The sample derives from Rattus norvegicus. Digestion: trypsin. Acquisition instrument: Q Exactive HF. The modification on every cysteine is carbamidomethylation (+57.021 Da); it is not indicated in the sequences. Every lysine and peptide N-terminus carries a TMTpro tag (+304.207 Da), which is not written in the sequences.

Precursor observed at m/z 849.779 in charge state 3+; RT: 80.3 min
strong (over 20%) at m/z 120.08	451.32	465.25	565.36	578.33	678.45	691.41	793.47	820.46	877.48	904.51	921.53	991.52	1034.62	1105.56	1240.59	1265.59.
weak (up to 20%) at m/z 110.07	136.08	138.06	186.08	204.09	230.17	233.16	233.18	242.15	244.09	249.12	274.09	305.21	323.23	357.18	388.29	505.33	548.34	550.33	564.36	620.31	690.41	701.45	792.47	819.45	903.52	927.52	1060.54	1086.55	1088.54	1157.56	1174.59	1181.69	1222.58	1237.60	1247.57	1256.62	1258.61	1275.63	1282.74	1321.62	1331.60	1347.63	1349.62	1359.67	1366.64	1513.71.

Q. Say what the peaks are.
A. y1 +K 451.32, y2 +N 565.36, y3 +I 678.45, y4 +D 793.47, y5 +Q 921.53, y6 +I 1034.62, y7 +F 1181.69, y8 +T 1282.74, b1 +C 465.25, b2 +I 578.33, b3 +L 691.41, b4 +E 820.46, b5 +G 877.48, b6 +N 991.52, b7 +N 1105.56, b8 +C 1265.59, b9 +T 1366.64, b10 +F 1513.71, y2-NH3 548.34, y5-H2O 903.52, y5-NH3 904.51, b7-NH3 1088.54, b9-NH3 1349.62, a2 550.33, a8 1237.60, int IQ 242.15, int QD 244.09, int TF 249.12, int IQD 357.18, imm(F) 120.08, intact tag 305.21

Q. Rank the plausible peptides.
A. CILEGNNCTFIQDINK, high

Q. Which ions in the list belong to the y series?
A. y1, y2, y3, y4, y5, y6, y7 and y8.

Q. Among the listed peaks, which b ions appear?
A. b1, b2, b3, b4, b5, b6, b7, b8, b9 and b10.

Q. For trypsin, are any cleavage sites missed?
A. Missed sites: 0.